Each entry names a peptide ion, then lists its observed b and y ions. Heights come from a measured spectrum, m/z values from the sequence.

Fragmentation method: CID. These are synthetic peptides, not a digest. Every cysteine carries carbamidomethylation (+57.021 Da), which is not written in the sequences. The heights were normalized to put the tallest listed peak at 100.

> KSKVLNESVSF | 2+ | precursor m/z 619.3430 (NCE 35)
216.134 8 b2
253.118 69 y2
335.716 8 b6++
344.229 9 b3
352.187 4 y3
400.237 5 b7++
439.219 8 y4
443.298 21 b4
493.287 23 b9++
511.779 24 y9++
536.803 56 b10++
555.295 58 y10++
556.382 51 b5
568.261 6 y5
670.425 14 b6
682.304 9 y6
795.388 13 y7
799.467 28 b7
886.499 23 b8
894.457 4 y8
985.568 100 b9
1022.552 5 y9
1072.600 9 b10
1109.584 18 y10

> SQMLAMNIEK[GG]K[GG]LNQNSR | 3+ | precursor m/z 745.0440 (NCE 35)
216.098 8 b2
262.151 2 y2
347.138 18 b3
376.194 4 y3
460.222 9 b4
487.262 8 y7++
504.252 7 y4
531.260 12 b5
608.331 13 y8++
618.295 21 y5
630.807 4 b10++
662.300 12 b6
672.853 14 y9++
729.395 12 y10++
731.379 16 y6
776.343 3 b7
786.416 23 y11++
808.418 8 b12++
851.936 36 y12++
865.440 4 b13++
887.455 61 y13++
889.427 6 b8
929.469 4 b14++
943.997 100 y14++
973.517 6 y7
986.491 5 b15++
1009.517 63 y15++
1018.470 4 b9
1030.007 3 b16++
1073.546 2 y16++
1215.655 2 y8
1260.608 2 b10
1344.698 4 y9

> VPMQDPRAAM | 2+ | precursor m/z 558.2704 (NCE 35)
197.128 2 b2
328.169 2 b3
394.690 2 y7++
448.234 2 y4
456.228 3 b4
460.210 6 y8++
483.745 9 b9++
508.736 65 y9++
545.286 100 y5
571.254 63 b5
660.313 5 y6
788.372 9 y7
919.412 9 y8
966.483 1 b9
1016.465 1 y9

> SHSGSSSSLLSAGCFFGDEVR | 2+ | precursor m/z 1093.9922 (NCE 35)
369.152 2 b4
403.230 8 y3
518.257 2 y4
543.216 2 b6
575.278 12 y5
630.248 3 b7
659.788 2 b14++
679.314 1 y12++
717.280 5 b8
722.347 14 y6
735.856 1 y13++
779.372 2 y14++
806.857 2 b16++
830.364 16 b9
835.367 2 b17++
869.415 16 y7
892.881 2 b18++
909.920 3 y17++
938.431 4 y18++
943.448 53 b10
957.402 1 b19++
981.947 7 y19++
1029.446 21 y8
1030.480 24 b11
1050.476 12 y20++
1086.467 37 y9
1101.517 8 b12
1157.504 47 y10
1158.539 16 b13
1244.536 100 y11
1318.569 7 b14
1357.620 48 y12
1465.638 10 b15
1470.705 14 y13
1557.737 15 y14
1612.706 12 b16
1644.769 12 y15
1669.728 3 b17
1731.801 11 y16
1784.754 11 b18
1818.833 4 y17
1875.854 19 y18
1913.797 4 b19
1962.886 21 y19

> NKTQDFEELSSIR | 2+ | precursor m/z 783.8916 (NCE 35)
243.145 2 b2
288.203 8 y2
344.193 35 b3
352.701 1 y6++
375.235 37 y3
432.198 2 b7++
462.267 100 y4
472.251 22 b4
496.720 1 b8++
548.269 2 y9++
553.262 2 b9++
575.351 71 y5
587.278 35 b5
596.778 3 b10++
612.299 2 y10++
662.823 3 y11++
696.836 2 b12++
704.394 68 y6
726.870 97 y12++
734.347 34 b6
833.436 75 y7
863.389 29 b7
980.505 85 y8
992.432 28 b8
1095.532 88 y9
1105.516 44 b9
1192.548 21 b10
1223.590 100 y10
1279.580 5 b11
1324.638 25 y11
1392.664 15 b12

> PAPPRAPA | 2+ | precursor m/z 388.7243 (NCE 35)
169.097 9 b2
187.108 3 y2
304.679 100 y6++
344.200 1 b7++
511.299 4 y5
590.341 5 b6
608.352 27 y6

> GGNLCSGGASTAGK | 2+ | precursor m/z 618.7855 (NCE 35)
204.134 7 y2
229.093 13 b3
275.171 9 y3
342.177 24 b4
376.219 10 y4
448.201 2 y10++
463.251 21 y5
502.208 20 b5
504.743 7 y11++
534.288 7 y6
561.764 7 y12++
589.240 8 b6
590.275 3 y13++
591.310 16 y7
646.261 2 b7
648.331 37 y8
703.283 1 b8
735.363 73 y9
774.320 6 b9
861.352 4 b10
895.394 100 y10
962.400 4 b11
1008.478 11 y11
1033.437 7 b12
1090.458 2 b13

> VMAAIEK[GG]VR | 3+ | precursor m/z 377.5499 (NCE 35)
175.119 9 y1
231.116 20 b2
258.666 6 y3++
274.187 13 y2
302.153 4 b3
323.188 3 y4++
415.248 8 y6++
429.231 3 b7++
450.767 100 y7++
478.765 2 b8++
486.274 7 b5
516.325 49 y3
615.317 3 b6
645.368 9 y4
758.452 2 y5
857.455 1 b7

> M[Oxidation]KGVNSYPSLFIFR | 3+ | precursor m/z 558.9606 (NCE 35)
175.119 2 y1
273.639 1 b5++
291.674 4 y4++
317.155 3 b6++
322.187 14 y2
333.159 4 b3
348.216 5 y5++
391.732 1 y6++
398.687 24 b7++
432.228 6 b4
435.271 29 y3
440.258 100 y7++
447.213 10 b8++
490.729 13 b9++
521.790 26 y8++
546.270 13 b5
547.271 55 b10++
582.340 71 y4
620.805 20 b11++
622.327 2 y10++
633.302 10 b6
671.861 2 y11++
677.347 11 b12++
695.424 16 y5
700.372 5 y12++
750.881 2 b13++
764.420 5 y13++
782.456 26 y6
796.366 77 b7
879.509 17 y7
980.451 2 b9
1093.535 1 b10

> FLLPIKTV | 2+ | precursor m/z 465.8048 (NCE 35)
261.160 59 b2
335.729 16 y6++
374.244 54 b3
407.265 38 b7++
557.366 100 y5
670.450 62 y6
813.523 5 b7

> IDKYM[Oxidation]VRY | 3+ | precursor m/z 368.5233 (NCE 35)
229.118 1 b2
438.226 9 y6++
495.739 100 y7++
747.349 1 y5

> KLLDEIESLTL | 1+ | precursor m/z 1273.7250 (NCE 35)
470.297 5 b4
599.340 2 b5
712.424 11 b6
841.467 18 b7
928.499 14 b8
1041.583 100 b9
1142.630 72 b10
1145.630 2 y10

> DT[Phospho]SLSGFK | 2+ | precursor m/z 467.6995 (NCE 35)
147.113 6 y1
276.163 3 y5++
294.181 7 y2
297.048 24 b2
351.203 23 y3
384.080 2 b3
410.186 100 y7++
438.235 52 y4
497.164 8 b4
551.319 24 y5
584.196 6 b5
638.351 59 y6
788.286 6 b7

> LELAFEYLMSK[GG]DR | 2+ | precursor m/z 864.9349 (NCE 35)
243.134 1 b2
290.146 8 y2
356.218 10 b3
427.255 8 b4
513.755 1 y7++
532.284 33 y3
574.324 8 b5
578.277 1 y8++
619.316 100 y4
651.811 4 y9++
687.330 8 y10++
703.366 12 b6
720.366 2 b11++
743.872 18 y11++
750.356 88 y5
808.393 27 y12++
979.513 20 b8
1026.504 63 y7
1110.554 20 b9
1155.546 50 y8
1197.586 6 b10
1302.615 40 y9
1373.652 11 y10
1439.724 5 b11
1486.736 4 y11
1554.751 5 b12